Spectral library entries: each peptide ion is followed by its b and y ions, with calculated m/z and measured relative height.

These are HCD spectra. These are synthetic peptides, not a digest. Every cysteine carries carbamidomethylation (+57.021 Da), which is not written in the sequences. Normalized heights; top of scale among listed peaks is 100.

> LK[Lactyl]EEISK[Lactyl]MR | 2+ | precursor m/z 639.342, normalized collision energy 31
175.119;100 (y1) | 297.157;5 (y4(2+)) | 306.159;13 (y2)
314.207;45 (b2) | 443.250;8 (b3) | 506.276;5 (y3)
572.293;4 (b4) | 582.800;7 (y8(2+)) | 593.308;28 (y4)
685.377;2 (b5) | 706.392;13 (y5) | 772.409;1 (b6)
835.434;31 (y6) | 964.477;97 (y7) | 972.525;1 (b7)
1164.593;5 (y8)

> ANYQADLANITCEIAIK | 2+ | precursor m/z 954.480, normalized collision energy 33
147.113;40 (y1) | 186.087;100 (b2) | 260.197;18 (y2)
331.234;39 (y3) | 349.151;50 (b3) | 444.318;26 (y4)
477.209;16 (b4) | 548.246;14 (b5) | 573.361;14 (y5)
663.273;7 (b6) | 733.391;19 (y6) | 776.357;7 (b7)
834.439;55 (y7) | 947.523;19 (y8) | 961.437;7 (b9)
1061.566;59 (y9) | 1074.521;11 (b10) | 1132.603;71 (y10)
1245.687;30 (y11) | 1360.714;47 (y12) | 1431.751;51 (y13)

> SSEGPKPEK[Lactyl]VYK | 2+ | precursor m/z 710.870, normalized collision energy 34
147.113;56 (y1) | 175.071;18 (b2) | 304.114;4 (b3)
310.176;96 (y2) | 361.135;7 (b4) | 409.245;13 (y3)
482.279;3 (y7(2+)) | 506.751;20 (b9(2+)) | 530.805;9 (y8(2+))
559.316;55 (y9(2+)) | 586.283;11 (b6) | 609.361;13 (y4)
623.838;16 (y10(2+)) | 667.354;15 (y11(2+)) | 738.403;3 (y5)
812.378;16 (b8) | 835.456;100 (y6) | 963.551;9 (y7)
1012.495;47 (b9) | 1060.604;19 (y8) | 1111.563;62 (b10)
1117.625;21 (y9) | 1274.626;16 (b11)

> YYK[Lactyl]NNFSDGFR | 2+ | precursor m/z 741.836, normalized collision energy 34
175.119;31 (y1) | 322.187;2 (y2) | 327.134;7 (b2)
379.209;69 (y3) | 494.236;9 (y4) | 527.250;22 (b3)
578.773;3 (y9(2+)) | 581.268;30 (y5) | 641.293;2 (b4)
728.336;28 (y6) | 842.379;34 (y7) | 956.422;100 (y8)
1156.538;81 (y9) | 1319.601;9 (y10)

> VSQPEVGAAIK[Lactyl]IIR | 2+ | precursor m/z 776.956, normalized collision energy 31
175.119;19 (y1) | 187.108;9 (b2) | 288.203;7 (y2)
315.166;6 (b3) | 401.287;7 (y3) | 412.219;2 (b4)
506.829;1 (y9(2+)) | 541.262;4 (b5) | 601.403;11 (y4)
619.877;39 (y11(2+)) | 640.330;3 (b6) | 683.906;1 (y12(2+))
697.352;1 (b7) | 714.487;10 (y5) | 768.389;2 (b8)
785.524;21 (y6) | 839.426;1 (b9) | 856.561;11 (y7)
913.583;79 (y8) | 1012.651;35 (y9) | 1141.694;13 (y10)
1238.747;100 (y11) | 1265.710;1 (b12) | 1366.805;2 (y12)
1453.837;1 (y13)

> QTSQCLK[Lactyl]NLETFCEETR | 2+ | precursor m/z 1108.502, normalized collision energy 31
175.119;46 (y1) | 230.114;56 (b2) | 276.167;100 (y2)
317.146;46 (b3) | 405.209;82 (y3) | 445.204;66 (b4)
534.252;74 (y4) | 536.224;1 (y8(2+)) | 592.766;1 (y9(2+))
605.235;2 (b5) | 637.806;11 (b10(2+)) | 694.282;1 (y5)
942.399;8 (y7) | 950.432;5 (y14(2+)) | 1044.472;7 (y16(2+))
1184.525;1 (y9) | 1298.568;3 (y10)

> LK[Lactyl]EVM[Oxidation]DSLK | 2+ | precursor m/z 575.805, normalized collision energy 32
147.113;70 (y1) | 260.197;10 (y2) | 314.207;66 (b2)
347.229;20 (y3) | 402.694;3 (b6(2+)) | 419.205;3 (y7(2+))
443.250;21 (b3) | 462.256;24 (y4) | 519.263;49 (y8(2+))
542.318;5 (b4) | 609.291;22 (y5) | 708.360;35 (y6)
837.402;100 (y7) | 891.413;8 (b7) | 1037.518;15 (y8)

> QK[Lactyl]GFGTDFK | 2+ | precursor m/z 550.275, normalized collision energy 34
147.113;41 (y1) | 294.181;94 (y2) | 329.182;15 (b2)
386.203;4 (b3) | 409.208;17 (y3) | 486.245;3 (y8(2+))
510.256;8 (y4) | 567.277;47 (y5) | 590.293;1 (b5)
714.346;18 (y6) | 771.367;100 (y7) | 806.368;1 (b7)
953.436;3 (b8) | 971.483;9 (y8)